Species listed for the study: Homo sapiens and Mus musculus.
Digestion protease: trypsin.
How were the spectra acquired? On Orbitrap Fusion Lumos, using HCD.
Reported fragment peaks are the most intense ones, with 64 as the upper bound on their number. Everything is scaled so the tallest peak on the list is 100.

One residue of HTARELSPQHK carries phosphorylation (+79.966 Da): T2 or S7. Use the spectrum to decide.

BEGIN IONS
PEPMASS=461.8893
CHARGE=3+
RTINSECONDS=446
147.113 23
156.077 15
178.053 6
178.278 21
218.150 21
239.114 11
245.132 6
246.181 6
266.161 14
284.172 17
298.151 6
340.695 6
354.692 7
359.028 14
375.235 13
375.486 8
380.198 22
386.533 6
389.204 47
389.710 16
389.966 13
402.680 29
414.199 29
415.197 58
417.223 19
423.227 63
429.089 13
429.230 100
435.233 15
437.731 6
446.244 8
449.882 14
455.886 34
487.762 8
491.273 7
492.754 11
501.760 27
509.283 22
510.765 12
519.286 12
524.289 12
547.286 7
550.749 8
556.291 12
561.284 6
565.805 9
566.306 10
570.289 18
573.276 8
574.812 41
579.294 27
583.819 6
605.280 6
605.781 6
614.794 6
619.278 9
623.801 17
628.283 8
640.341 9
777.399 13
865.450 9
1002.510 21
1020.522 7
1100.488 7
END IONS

Placement on S7 fits b2 at 239.114, b6^2+ at 354.692 and y9^2+ at 573.276; placement on T2 does not. The site is S7: HTARELS[+79.9663]PQHK.

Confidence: 99%
Peaks accounted for: y1 147.113, b2 239.114, y2-H2O 266.161, y2 284.172, b5^2+ 298.151, b6^2+ 354.692, b7-H3PO4^2+ 389.204, p-H3PO4^3+ 429.230, b8-H3PO4^2+ 437.731, p-H2O^3+ 455.886, y4-H2O 491.273, b9-H3PO4^2+ 501.760, y4 509.283, y9-H3PO4^2+ 524.289, b9^2+ 550.749, b10-H3PO4^2+ 570.289, y9^2+ 573.276, y10-H3PO4^2+ 574.812, y10-H2O^2+ 614.794, b10^2+ 619.278, y10^2+ 623.801, b7-H3PO4 777.399, b9-H3PO4 1002.510, b9 1100.488